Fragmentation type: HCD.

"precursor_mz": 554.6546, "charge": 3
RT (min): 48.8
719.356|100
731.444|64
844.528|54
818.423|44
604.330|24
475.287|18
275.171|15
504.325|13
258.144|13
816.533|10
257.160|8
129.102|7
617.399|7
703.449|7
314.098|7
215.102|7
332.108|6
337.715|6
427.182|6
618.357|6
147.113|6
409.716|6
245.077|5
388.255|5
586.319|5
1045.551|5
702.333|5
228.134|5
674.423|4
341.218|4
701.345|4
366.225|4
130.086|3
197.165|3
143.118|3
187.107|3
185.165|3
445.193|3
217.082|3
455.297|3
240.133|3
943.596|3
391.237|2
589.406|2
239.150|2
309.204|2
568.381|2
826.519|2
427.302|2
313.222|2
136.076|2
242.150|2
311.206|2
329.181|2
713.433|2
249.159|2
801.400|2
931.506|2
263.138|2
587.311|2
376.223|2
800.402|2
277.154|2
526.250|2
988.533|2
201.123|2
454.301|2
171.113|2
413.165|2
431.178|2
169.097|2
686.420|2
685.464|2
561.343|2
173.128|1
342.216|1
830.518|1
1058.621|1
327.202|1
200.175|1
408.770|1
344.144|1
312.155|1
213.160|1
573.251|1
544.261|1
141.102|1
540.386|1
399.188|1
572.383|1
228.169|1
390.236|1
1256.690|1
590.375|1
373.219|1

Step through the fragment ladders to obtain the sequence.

The 3+ precursor ion, m/z 554.6546, has neutral mass 1660.942 Da.

Stepping through the y ions from the C-terminus, beginning from water plus a proton (19.018):
y1 147.113: +128.095 = K
y2 275.171: +128.058 = Q
y3 388.255: +113.084 = L/I
y4 475.287: +87.032 = S
y5 604.330: +129.043 = E
y6 719.356: +115.026 = D
y7 818.423: +99.067 = V
y8 931.506: +113.083 = L/I
y9 988.533: +57.027 = G
y10 1045.551: +57.018 = G
Beyond the last y ion, up to the whole peptide (MH+): 616.40 = a gap (residues unknown)

b series | from N-terminus | start H+ (1.007):
b2 228.169: +227.162 = a gap consistent with K + V
b3 391.237: +163.068 = Y
b5 617.399: +226.162 = perhaps L/I + L/I
b6 674.423: +57.024 = G
b7 731.444: +57.021 = G
b8 844.528: +113.084 = L/I
b9 943.596: +99.068 = V
b10 1058.621: +115.025 = D

These singly charged ions give only part of the sequence: {227.162}Y{226.162}GGLVDESLQK. L = Leu or Ile.

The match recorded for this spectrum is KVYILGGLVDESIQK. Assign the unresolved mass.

227.162 = KV (calculated 227.163)
226.162 = IL (calculated 226.168)
Total: 1660.940 Da calculated, 1660.942 Da from the precursor.

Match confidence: 99%
Peak assignments: {"y6": 719.356, "b7": 731.444, "b8": 844.528, "y7": 818.423, "y5": 604.330, "y4": 475.287, "y2": 275.171, "y2-NH3": 258.144, "a8": 816.533, "y2-H2O": 257.160, "y1-H2O": 129.102, "b5": 617.399, "a7": 703.449, "internal DES-H2O": 314.098, "internal VD": 215.102, "internal DES": 332.108, "b6++": 337.715, "y1": 147.113, "y7++": 409.716, "internal DE": 245.077, "y3": 388.255, "y5-H2O": 586.319, "y10": 1045.551, "y6-NH3": 702.333, "internal LGG": 228.134, "b6": 674.423, "internal ILGG": 341.218, "y6-H2O": 701.345, "b7++": 366.225, "y1-NH3": 130.086, "internal LG-CO": 143.118, "internal VD-CO": 187.107, "internal LV-CO": 185.165, "internal DESI": 445.193, "internal ES": 217.082, "b9": 943.596, "b3": 391.237, "a5": 589.406, "b5++": 309.204, "b8-H2O": 826.519, "immonium Y": 136.076, "internal IQ": 242.150, "internal SIQ": 329.181, "b7-H2O": 713.433, "internal YI-CO": 249.159, "y7-NH3": 801.400, "y8": 931.506, "internal VY": 263.138, "internal VYI": 376.223, "internal YI": 277.154, "y9": 988.533, "internal SI": 201.123, "internal LG": 171.113, "internal VDES": 431.178, "internal SI-CO": 173.128, "b10": 1058.621, "internal GGLV": 327.202, "a2": 200.175, "internal VDE": 344.144, "internal LV": 213.160, "b2": 228.169, "internal YIL": 390.236, "b12-H2O": 1256.690, "b3-H2O": 373.219}